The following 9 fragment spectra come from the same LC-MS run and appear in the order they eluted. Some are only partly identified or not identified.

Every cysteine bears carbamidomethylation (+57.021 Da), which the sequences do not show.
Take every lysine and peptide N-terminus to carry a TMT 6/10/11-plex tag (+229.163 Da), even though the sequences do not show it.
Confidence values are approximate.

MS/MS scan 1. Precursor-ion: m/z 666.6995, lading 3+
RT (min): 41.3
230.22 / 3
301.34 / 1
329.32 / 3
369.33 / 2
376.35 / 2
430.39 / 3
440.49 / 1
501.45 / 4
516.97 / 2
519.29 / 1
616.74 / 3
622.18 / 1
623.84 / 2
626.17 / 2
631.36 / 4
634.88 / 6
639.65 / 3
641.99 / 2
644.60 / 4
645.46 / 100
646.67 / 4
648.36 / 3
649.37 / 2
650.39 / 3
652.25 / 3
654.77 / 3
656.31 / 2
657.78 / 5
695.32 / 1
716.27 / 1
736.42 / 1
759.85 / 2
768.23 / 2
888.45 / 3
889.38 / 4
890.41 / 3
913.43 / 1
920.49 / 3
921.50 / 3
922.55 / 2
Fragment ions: no ion series assigned
Peptide call: WEVEEM[+15.9949]KESK (prob. 30%) or anything else (prob. 70%)
Precursor neutral mass: 1997.077 Da

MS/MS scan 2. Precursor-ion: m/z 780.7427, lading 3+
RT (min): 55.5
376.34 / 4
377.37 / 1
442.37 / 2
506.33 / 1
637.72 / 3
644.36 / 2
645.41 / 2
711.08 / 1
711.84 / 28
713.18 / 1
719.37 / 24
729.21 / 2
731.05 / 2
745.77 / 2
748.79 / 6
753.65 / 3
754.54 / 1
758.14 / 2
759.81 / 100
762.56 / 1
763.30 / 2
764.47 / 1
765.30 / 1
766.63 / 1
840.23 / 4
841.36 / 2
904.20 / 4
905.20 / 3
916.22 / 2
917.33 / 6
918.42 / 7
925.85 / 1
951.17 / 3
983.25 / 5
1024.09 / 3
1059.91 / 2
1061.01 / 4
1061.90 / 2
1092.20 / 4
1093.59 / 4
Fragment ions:
  376.34 y1
  637.72 y7++
  719.37 y8++
Peptide call: M[+15.9949]EPWDYPAKQEDK (prob. 99%)
Calculated mass: 2339.2076 Da
Bond coverage: 3 of 12
Precursor neutral mass: 2339.206 Da
Stretches of unproven order: M1-D5, P7-D12

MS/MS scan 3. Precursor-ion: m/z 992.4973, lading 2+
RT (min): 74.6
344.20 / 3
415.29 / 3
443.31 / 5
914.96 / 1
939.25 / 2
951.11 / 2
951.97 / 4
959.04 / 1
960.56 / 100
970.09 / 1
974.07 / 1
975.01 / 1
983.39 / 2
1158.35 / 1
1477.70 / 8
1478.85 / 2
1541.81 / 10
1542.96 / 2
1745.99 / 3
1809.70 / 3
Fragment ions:
  344.20 b1
  415.29 a2
  443.31 b2
  1541.81 y14
  1542.96 y14 iso1
  1809.70 b15
Peptide call: NVPCGTSGGVM[+15.9949]IYIDR (prob. 90%)
Calculated mass: 1982.9757 Da
Bond coverage: 3 of 15
Precursor neutral mass: 1982.980 Da
Stretches of unproven order: P3-D15

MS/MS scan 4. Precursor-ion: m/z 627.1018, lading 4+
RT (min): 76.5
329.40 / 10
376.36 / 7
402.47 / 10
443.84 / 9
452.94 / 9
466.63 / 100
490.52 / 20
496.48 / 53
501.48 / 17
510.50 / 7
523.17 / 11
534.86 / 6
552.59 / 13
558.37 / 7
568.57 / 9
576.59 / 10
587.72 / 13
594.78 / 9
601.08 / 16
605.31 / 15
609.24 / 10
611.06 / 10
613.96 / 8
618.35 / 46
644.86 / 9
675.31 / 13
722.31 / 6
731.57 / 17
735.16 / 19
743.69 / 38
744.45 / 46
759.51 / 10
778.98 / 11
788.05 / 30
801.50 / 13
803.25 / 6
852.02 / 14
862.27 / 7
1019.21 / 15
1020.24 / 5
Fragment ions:
  376.36 y1
  466.63 y4++
  496.48 y9+++
  534.86 y10+++
  558.37 b3-H2O
  568.57 y11+++
  609.24 b9++
  611.06 y12+++
  644.86 y7++
  675.31 b4
  722.31 b11-H2O++
  731.57 b11++
  744.45 y9++
  778.98 b12-H2O++
  788.05 b12++
  801.50 y10++
  803.25 b5
  852.02 y11++
Peptide call: CVSVQTDPTDEIPTKK (prob. 99%)
Calculated mass: 2504.3765 Da
Bond coverage: 8 of 15
Precursor neutral mass: 2504.378 Da
Stretches of unproven order: C1-V4, P8-T9, D10-E11, P13-K15

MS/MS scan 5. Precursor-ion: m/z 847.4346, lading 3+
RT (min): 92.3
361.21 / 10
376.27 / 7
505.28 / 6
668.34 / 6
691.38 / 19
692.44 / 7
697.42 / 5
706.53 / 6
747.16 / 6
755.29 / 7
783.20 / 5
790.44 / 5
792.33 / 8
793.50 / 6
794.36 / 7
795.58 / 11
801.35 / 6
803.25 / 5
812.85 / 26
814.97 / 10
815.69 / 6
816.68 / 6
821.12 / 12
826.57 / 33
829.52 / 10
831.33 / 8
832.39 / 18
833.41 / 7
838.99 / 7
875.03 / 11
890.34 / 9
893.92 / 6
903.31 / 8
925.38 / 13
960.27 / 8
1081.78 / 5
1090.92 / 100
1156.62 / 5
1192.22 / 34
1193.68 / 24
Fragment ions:
  361.21 b1
  376.27 y1
  691.38 y4
  692.44 y4 iso1
  697.42 y11-H2O++
  706.53 y11++
  792.33 y5 or b13-H2O++
  801.35 b13++
  875.03 b14++
  925.38 b15++
  960.27 y16++
  1090.92 y18++
Peptide call: MPYPRPGTCPGGTFTPSMK (prob. 90%)
Calculated mass: 2539.2791 Da
Bond coverage: 7 of 18
Precursor neutral mass: 2539.282 Da
Stretches of unproven order: P2-Y3, P4-T8, C9-T13, P16-M18

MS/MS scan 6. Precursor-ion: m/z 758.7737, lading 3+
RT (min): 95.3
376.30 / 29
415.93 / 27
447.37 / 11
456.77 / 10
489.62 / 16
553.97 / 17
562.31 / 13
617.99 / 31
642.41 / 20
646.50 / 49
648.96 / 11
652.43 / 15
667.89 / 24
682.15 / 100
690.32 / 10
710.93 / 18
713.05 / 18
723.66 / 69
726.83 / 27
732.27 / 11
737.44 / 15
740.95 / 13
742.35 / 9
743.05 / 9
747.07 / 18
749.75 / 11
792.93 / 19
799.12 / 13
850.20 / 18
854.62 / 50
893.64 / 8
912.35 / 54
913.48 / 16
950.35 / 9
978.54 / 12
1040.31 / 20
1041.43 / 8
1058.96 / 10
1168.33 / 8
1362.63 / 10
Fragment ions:
  376.30 y1
  415.93 b3++
  456.77 y5++
  553.97 b5++
  617.99 b6++
  646.50 b7++
  652.43 y3
  682.15 b8++
  893.64 b11++
  912.35 y5
  913.48 y5 iso1
  950.35 b12++
  1362.63 b8
Peptide call: KQDYLQGAPYYLK (prob. 99%)
Calculated mass: 2273.3028 Da
Bond coverage: 8 of 12
Precursor neutral mass: 2273.299 Da
Stretches of unproven order: K1-D3, Y4-L5, P9-Y10

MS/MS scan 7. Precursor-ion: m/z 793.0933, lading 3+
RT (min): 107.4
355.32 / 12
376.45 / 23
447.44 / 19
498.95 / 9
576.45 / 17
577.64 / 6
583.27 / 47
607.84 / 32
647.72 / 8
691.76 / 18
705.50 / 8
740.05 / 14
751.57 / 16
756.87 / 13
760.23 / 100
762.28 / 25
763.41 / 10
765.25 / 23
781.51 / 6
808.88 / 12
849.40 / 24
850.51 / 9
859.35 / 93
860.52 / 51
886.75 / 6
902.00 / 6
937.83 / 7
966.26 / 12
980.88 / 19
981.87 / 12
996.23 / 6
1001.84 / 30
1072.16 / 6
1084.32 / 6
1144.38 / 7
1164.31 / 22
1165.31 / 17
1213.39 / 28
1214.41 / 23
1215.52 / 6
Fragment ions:
  447.44 y2
  498.95 y7++
  576.45 y3
  577.64 y3 iso1
  583.27 y9++
  647.72 y10++
  691.76 b12++
  705.50 y4
  760.23 y12++
  762.28 y5
  763.41 y5 iso1
  765.25 b13++
  808.88 b14++
  849.40 y6
  850.51 y6 iso1
  859.35 b7
  860.52 b7 iso1
  996.23 y7
  1001.84 b18++
  1084.32 b9
  1164.31 y9
  1165.31 y9 iso1
  1213.39 b10
  1214.41 b10 iso1
Peptide call: LSLSTGAPQEPAFSGEEAK (prob. 99%)
Calculated mass: 2376.2579 Da
Bond coverage: 10 of 18
Precursor neutral mass: 2376.258 Da
Stretches of unproven order: L1-A7, P8-Q9, P11-A12

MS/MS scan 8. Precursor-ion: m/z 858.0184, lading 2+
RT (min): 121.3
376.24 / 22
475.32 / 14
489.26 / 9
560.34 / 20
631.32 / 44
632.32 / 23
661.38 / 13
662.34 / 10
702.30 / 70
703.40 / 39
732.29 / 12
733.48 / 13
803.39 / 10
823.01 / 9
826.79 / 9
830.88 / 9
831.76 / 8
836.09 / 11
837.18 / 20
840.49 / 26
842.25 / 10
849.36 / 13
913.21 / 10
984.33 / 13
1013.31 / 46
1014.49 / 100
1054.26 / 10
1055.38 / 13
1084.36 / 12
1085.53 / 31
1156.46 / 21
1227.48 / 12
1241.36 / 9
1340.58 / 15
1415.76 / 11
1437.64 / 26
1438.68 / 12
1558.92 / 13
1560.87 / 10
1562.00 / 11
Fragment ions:
  376.24 y1
  475.32 y2
  489.26 b3
  560.34 b4
  631.32 b5
  632.32 b5 iso1
  661.38 y3
  702.30 b6
  703.40 b6 iso1
  732.29 y4
  803.39 y5
  1013.31 y7
Peptide call: ASTAAAPLAAWVK (prob. 99%)
Calculated mass: 1714.0183 Da
Bond coverage: 9 of 12
Precursor neutral mass: 1714.022 Da
Stretches of unproven order: A1-T3, P7-L8

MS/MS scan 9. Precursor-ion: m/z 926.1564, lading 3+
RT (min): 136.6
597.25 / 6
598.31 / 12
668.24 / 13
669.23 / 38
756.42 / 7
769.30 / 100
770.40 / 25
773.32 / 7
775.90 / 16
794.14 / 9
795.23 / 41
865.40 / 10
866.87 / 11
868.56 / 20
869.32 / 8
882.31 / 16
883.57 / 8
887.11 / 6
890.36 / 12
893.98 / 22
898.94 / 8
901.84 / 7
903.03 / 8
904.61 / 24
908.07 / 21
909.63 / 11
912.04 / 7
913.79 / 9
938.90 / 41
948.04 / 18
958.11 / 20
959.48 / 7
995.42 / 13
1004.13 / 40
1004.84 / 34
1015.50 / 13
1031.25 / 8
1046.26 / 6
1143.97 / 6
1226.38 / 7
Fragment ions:
  769.30 y7
  770.40 y7 iso1
  773.32 b7
  775.90 y16++ or b18++
  865.40 y8-NH3
  882.31 y8
  938.90 b22-H2O++
  948.04 b22++
  995.42 b23-H2O++
  1004.13 b23++
  1015.50 b11
Peptide call: GSTGLGAGGAGPGGPAGVDASALPPPVGFR (prob. 60%) or anything else (prob. 40%)
Precursor neutral mass: 2775.447 Da

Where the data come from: The sample was obtained from Homo sapiens. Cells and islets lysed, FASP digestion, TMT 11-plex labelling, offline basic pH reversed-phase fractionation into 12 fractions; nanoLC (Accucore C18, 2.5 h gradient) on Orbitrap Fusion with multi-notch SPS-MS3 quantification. Sample conditions: run type: fraction series; material: hiPSC-derived pancreatic endocrine cells and adult pancreatic islets (mixed in TMT pool); extract: basic pH reversed-phase peptide fraction. The protease here was trypsin. MS2 spectra: CID, acquired on Orbitrap Fusion. Fragments were measured at unit resolution, so match them within 0.5 m/z.